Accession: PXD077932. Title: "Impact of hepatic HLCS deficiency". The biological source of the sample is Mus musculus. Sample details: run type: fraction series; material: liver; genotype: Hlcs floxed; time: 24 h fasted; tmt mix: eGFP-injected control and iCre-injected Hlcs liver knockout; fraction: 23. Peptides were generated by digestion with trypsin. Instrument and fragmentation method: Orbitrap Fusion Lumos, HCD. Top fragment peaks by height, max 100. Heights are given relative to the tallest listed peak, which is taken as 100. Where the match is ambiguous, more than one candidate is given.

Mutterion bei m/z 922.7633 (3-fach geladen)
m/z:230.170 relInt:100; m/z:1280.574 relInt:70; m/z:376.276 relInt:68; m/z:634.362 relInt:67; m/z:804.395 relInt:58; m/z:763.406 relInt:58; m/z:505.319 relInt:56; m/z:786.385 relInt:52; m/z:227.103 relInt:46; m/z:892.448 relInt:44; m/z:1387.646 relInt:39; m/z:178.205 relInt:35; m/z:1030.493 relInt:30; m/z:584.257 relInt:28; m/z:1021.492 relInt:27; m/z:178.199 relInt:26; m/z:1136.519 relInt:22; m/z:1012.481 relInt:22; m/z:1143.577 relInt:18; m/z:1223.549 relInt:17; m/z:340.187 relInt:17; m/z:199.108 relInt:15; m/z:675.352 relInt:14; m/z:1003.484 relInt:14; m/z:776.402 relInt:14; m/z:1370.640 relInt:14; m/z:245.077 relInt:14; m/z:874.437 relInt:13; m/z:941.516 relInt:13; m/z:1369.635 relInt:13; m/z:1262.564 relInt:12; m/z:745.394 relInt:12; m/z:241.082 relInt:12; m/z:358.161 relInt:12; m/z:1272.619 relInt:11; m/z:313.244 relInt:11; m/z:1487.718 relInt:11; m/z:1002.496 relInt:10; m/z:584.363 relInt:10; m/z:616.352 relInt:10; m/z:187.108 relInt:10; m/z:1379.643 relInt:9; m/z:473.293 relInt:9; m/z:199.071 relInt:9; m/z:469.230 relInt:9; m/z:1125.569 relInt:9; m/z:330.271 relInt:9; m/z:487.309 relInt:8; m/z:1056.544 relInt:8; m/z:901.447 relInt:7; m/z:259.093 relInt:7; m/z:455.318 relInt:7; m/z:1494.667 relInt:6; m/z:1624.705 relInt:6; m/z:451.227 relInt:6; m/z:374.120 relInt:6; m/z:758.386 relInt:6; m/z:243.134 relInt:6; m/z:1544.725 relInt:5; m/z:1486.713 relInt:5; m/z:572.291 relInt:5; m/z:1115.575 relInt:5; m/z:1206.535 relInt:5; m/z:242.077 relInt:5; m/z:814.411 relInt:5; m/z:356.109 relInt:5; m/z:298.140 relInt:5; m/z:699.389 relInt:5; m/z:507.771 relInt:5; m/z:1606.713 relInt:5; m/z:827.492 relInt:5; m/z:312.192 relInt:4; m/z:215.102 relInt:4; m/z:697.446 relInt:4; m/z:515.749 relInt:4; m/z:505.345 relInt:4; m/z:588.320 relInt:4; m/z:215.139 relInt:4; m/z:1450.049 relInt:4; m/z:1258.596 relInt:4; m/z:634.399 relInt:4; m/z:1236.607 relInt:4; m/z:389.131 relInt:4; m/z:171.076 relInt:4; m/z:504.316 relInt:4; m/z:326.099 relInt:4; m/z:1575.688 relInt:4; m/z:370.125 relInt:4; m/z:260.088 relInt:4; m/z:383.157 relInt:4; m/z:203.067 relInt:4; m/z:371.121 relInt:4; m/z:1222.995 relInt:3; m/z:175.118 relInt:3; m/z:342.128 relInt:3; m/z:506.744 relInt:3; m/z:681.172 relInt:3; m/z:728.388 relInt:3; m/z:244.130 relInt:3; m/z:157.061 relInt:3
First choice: ESDDK[TMT6plex]PEIEDVGSDEEEEEK[TMT6plex]
P(correct): 99%
Mods: a TMT 6/10/11-plex tag on K5 and a TMT 6/10/11-plex tag on K20; Formula: C108[13C]8H182N24[15N]2O51; Calculated monoisotopic mass: 2765.2656 Da; Mass error: +0.9 ppm; Share of listed intensity explained: 84%; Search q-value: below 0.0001; Protein: Heat shock protein HSP 90-alpha (Hsp90aa1, P07901); Precursor neutral mass: 2765.268 Da; Order taken from the database: E1-K5
Ion assignments: y1 +K[TMT6plex] 376.276; y2 +E 505.319; y3 +E 634.362; y4 +E 763.406; y5 +E 892.448; y6 +E 1021.492; y7 +D 1136.519; y8 +S 1223.549; y9 +G 1280.574; y10 +V 1379.643; y11 +D 1494.667; b5 804.395; b6 +P 901.447; b6 2+ 451.227; b7 +E 1030.493; b7 2+ 515.749; b8 +I 1143.577; b8 2+ 572.291; b9 +E 1272.619; b10 +D 1387.646; b11 +V 1486.713; y2-H2O 487.309; y3-H2O 616.352; y4-H2O 745.394; y5-H2O 874.437; y6-H2O 1003.484; y9-H2O 1262.564; b2-H2O 199.071; b5-H2O 786.385; b7-H2O 1012.481; b7-H2O 2+ 506.744; b8-H2O 1125.569; b10-H2O 1369.635; a5 776.402; a7 1002.496; a8 1115.575; DV-CO internal 187.108; PE-CO internal 199.108; SD internal 203.067; DV internal 215.102; EI-CO internal 215.139; PE internal 227.103; EE-H2O internal 241.082; GSD-H2O internal 242.077; EI internal 243.134; VGS internal 244.130; ED internal 245.077; EE internal 259.093; GSD internal 260.088; PEI internal 340.187; DEE-H2O internal 356.109; IED internal 358.161; DEE internal 374.120; GSDE internal 389.131; K[TMT6plex]P internal 455.318; PEIE internal 469.230; DK[TMT6plex] internal 473.293; PEIED internal 584.257; K[TMT6plex]PE internal 584.363; DDK[TMT6plex] internal 588.320; SDDK[TMT6plex] internal 675.352; K[TMT6plex]PEI internal 697.446; DK[TMT6plex]PE internal 699.389; tag ion 230.170; b10-H2O M+1 1370.640